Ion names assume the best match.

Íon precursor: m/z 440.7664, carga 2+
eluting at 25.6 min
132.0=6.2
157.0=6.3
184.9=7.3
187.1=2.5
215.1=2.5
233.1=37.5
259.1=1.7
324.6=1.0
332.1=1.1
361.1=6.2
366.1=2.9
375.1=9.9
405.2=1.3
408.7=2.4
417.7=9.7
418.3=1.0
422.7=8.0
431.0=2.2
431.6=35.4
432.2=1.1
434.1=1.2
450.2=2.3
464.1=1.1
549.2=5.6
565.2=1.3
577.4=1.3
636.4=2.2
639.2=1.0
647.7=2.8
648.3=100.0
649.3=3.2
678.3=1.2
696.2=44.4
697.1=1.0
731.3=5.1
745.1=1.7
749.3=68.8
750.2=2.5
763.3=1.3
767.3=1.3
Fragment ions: 132.0 y1, 157.0 a2, 184.9 b2, 215.1 y2-H2O, 233.1 y2, 332.1 y3, 375.1 b8++, 431.6 p-H2O++, 450.2 b5, 549.2 b6, 648.3 b7, 649.3 b7 isotope, 696.2 y7, 697.1 y7 isotope, 731.3 b8-H2O, 749.3 b8, 750.2 b8 isotope
Top candidate: ALGAHVVTL, probability 0.99
Mods: none; Calculated mass: 879.5178 Da; Precursor error: +0.5 ppm; Backbone bonds with an ion: 5 of 8; Protein: Phosphomannomutase (pmu2, Q9HR19); Precursor neutral mass: 879.518 Da; Order taken from the database: A1-L2, G3-H5

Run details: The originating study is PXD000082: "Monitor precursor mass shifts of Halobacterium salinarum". Species in the dataset: Halobacterium salinarum and Homo sapiens. Experimental condition: strain: NRC-1; material: gas vesicle-depleted cell lysate; medium: complex Halobacterium medium with trace metals (CM+). The enzyme used for digestion was trypsin. The peptide ions were fragmented by CID; the mass spectrometer was LTQ Orbitrap. The fragment scans are low resolution (about ±0.5 m/z).